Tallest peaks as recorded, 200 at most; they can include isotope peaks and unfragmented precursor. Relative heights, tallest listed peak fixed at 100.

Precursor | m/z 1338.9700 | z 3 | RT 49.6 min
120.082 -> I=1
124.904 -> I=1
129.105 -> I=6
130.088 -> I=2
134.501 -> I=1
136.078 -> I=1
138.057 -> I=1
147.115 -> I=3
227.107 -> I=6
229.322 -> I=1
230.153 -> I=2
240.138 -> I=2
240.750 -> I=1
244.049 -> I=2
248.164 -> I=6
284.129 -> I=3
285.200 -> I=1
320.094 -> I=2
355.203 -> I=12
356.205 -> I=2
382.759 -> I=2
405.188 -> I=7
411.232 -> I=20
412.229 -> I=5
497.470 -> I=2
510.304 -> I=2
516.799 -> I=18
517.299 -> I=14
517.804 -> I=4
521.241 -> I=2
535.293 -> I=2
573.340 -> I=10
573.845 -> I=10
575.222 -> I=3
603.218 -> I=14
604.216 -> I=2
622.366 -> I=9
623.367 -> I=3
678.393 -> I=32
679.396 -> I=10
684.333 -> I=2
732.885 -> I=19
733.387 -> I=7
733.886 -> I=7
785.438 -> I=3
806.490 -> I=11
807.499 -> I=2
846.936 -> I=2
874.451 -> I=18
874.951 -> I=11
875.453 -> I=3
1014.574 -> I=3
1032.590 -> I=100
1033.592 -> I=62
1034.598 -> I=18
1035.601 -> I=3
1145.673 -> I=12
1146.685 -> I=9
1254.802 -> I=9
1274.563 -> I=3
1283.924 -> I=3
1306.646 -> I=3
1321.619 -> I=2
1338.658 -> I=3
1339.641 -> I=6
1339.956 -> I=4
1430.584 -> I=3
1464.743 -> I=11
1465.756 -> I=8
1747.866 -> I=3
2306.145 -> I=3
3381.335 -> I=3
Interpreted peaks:
- 129.11: y_1-H2O
- 130.09: y_1-NH3
- 136.08: imm(Y)
- 147.12: y_1
- 227.11: PE internal
- 230.15: y_2-H2O
- 248.16: y_2
- 284.13: GPE internal
- 355.20: PEK internal
- 356.21: PEK internal 13C
- 411.23: y_3
- 510.30: y_4
- 516.80: y_9^2
- 517.30: y_9^2 13C
- 517.80: y_9^2 13C2
- 573.34: y_10^2
- 573.85: y_10^2 13C
- 622.37: PEKPAV internal
- 623.37: PEKPAV internal 13C
- 678.39: y_6
- 679.40: y_6 13C
- 806.49: y_7
- 807.50: y_7 13C
- 1014.57: y_9-H2O
- 1032.59: y_9
- 1033.59: y_9 13C
- 1034.60: y_9 13C2
- 1035.60: y_9 13C3
- 1145.67: y_10
- 1146.69: y_10 13C
Ranked matches:
- [+42.0106]-TC[+57.0215]GGDSGGPLVC[+57.0215]NGVLQGITSWGPEPC[+57.0215]ALPEKPAVYTK | possible, 60%

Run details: Sample from Homo sapiens. Fragmentation used: HCD.